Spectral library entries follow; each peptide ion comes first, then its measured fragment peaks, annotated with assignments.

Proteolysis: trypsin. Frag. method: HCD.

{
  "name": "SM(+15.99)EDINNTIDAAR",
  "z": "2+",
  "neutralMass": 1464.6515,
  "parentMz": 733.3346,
  "mz_values": [102.055,110.071,112.051,120.081,129.102,136.039,136.076,143.082,147.113,152.057,153.066,154.050,155.082,156.077,169.134,171.077,173.093,175.119,192.077,197.129,199.072,200.038,221.093,235.075,246.156,256.093,267.109,273.135,284.161,300.120,301.130,310.213,317.194,320.136,338.146,364.117,377.680,415.147,432.220,457.221,461.134,479.145,545.306,558.230,627.800,646.352,657.300,701.337,705.840,743.371,760.396,853.421,857.412,874.438,987.384,987.526,999.499,1000.497,1064.494,1102.553,1213.586,1214.557,1218.560,1231.595],
  "intensity_values": [52,999,102,68,112,123,58,112,60,83,43,216,44,46,108,142,50,171,63,144,54,74,47,335,47,58,63,79,65,56,83,96,223,99,302,71,45,80,148,80,58,211,88,76,48,132,193,48,71,45,197,90,119,553,48,215,50,62,65,225,70,62,67,396],
  "annotation": ["Imm-E","","","","","","","int(AA)","","","","","","","","b(2)-CH4SO","","y(1)","","","","","","b(2)","y(2)","","","","","b(3)-CH4SO","","","y(3)","","","b(3)","","b(4)-CH4SO","y(4)","","b(4)-H2O","b(4)","y(5)","","","y(6)","","prec-CH4SO^2+","","y(7)-NH3","y(7)","","y(8)-NH3","y(8)","","y(9)","","","","y(10)","y(11)-H2O","y(11)-NH3","","y(11)"]
}
Conf.: high